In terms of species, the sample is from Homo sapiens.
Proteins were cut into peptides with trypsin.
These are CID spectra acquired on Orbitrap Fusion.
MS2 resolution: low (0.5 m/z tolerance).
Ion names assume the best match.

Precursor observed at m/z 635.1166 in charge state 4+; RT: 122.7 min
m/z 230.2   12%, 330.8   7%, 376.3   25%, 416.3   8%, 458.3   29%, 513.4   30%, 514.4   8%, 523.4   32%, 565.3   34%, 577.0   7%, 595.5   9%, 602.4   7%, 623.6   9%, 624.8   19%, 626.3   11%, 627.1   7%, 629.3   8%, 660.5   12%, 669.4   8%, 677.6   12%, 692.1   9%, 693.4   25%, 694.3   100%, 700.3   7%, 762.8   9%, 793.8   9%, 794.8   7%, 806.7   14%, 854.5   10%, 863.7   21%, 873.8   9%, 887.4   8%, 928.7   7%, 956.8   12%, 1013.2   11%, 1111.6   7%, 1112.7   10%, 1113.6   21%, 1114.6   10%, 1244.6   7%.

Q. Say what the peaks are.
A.
y1+	376.3
b2+	458.3
y2+	513.4
y2+ isotope	514.4
y7++	577.0
b6++	595.5
y8++ or y3+	626.3
b4+	669.4
b8++	693.4
y13+++	694.3
b10++	806.7
b11-H2O++	854.5
b11++	863.7
b12++	956.8
b13++	1013.2

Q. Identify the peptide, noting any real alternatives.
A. [+229.1629]-LDPNK[+229.1629]YPVPENWLHK[+229.1629]
Estimated probability: 99%

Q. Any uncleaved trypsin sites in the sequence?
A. 1, after K5.

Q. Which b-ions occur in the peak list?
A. b2, b4, b6, b8, b10, b11, b12 and b13.

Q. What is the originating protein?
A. Flap endonuclease 1 (FEN1, P39748), residues 263 to 277.

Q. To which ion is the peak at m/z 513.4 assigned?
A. The peak at m/z 513.4 comes from y2+, that is, the last 2 residues (HK), charge 1+.